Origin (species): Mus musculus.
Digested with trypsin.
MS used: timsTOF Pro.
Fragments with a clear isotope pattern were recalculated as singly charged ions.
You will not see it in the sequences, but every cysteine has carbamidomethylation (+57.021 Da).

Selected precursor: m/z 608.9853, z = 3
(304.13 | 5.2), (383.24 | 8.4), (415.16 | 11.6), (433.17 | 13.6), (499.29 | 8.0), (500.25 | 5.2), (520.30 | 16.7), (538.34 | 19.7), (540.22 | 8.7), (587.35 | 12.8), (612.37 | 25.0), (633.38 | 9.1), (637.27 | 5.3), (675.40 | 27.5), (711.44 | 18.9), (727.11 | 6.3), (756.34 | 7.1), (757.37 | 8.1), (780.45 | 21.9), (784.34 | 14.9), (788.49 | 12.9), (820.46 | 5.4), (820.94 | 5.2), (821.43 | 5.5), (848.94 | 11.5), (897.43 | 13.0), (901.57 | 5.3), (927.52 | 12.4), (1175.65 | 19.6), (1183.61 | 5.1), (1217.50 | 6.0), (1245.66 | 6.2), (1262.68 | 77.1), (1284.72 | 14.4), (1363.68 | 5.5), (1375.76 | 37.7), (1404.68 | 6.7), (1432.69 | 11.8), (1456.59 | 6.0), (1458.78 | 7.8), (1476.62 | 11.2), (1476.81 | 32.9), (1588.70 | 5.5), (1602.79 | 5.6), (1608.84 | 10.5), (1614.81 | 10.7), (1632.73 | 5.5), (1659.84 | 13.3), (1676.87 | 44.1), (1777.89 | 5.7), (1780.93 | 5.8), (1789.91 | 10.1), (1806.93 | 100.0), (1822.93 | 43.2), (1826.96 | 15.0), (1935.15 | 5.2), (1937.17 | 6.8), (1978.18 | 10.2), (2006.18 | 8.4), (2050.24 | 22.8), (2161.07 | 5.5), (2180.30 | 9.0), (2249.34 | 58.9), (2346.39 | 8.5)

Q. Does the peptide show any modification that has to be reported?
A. Nope.

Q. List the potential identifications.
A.
#1 QGYTLSCNLLHHLLR (prob. 99%)

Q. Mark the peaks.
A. 433.17 is b4-17 | 538.34 is y4 | 675.40 is y5 | 788.49 is y6 | 848.94 is y14^2 | 901.57 is y7 | 1175.65 is y9 | 1262.68 is y10 | 1375.76 is y11 | 1476.81 is y12